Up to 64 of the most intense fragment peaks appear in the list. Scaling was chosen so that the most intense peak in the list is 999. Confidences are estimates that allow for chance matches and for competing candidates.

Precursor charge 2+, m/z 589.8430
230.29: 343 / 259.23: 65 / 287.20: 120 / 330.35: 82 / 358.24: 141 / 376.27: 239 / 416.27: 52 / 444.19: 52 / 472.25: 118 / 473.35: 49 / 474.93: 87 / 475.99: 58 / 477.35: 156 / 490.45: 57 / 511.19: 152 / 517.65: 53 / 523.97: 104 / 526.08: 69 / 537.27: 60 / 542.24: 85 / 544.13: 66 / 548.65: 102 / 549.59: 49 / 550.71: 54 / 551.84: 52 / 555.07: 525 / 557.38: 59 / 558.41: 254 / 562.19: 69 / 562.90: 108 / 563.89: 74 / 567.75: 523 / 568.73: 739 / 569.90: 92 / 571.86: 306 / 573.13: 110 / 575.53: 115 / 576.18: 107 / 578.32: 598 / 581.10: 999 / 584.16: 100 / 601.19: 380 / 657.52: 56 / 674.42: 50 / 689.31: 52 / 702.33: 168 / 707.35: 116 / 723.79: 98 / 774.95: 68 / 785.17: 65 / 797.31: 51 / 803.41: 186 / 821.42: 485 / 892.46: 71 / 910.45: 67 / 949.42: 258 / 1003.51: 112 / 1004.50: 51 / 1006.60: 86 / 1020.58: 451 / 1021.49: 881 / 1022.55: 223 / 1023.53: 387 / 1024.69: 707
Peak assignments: y1 +K[TMT6plex] = 376.27 | y2 +T = 477.35 | y3 +T = 578.32 | y4 +E = 707.35 | y5 +N = 821.42 | y6 +A = 892.46 | b1 +[TMT6plex]-G = 287.20 | b2 +A = 358.24 | b3 +N = 472.25 | b4 +E = 601.19 | b5 +T = 702.33 | b6 +T = 803.41 | y4-H2O = 689.31 | a1 = 259.23 | a2 = 330.35 | a3 = 444.19 | a5 = 674.42 | precursor-H2O++ = 581.10 | b3 13C = 473.35
Match: [TMT6plex]-GANETTK[TMT6plex]
How sure: 99%
Modifications: a TMT 6/10/11-plex tag on the N-terminus and a TMT 6/10/11-plex tag on K7
Molecular formula: C44[13C]8H89N11[15N]2O17
Calculated monoisotopic mass: 1177.6708 Da
From protein: 13 kDa ribonucleoprotein-associated protein (PAPYR_1840, A0ABQ8USA7)
Protein's organism: Paratrimastix pyriformis
Order not fixed by the main ion series: none

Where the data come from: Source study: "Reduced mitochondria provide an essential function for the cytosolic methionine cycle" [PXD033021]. organism=Paratrimastix pyriformis. Digested with trypsin. MS2 spectra: CID, acquired on Orbitrap Fusion. Low-resolution MS/MS; allow 0.5 m/z on fragment masses.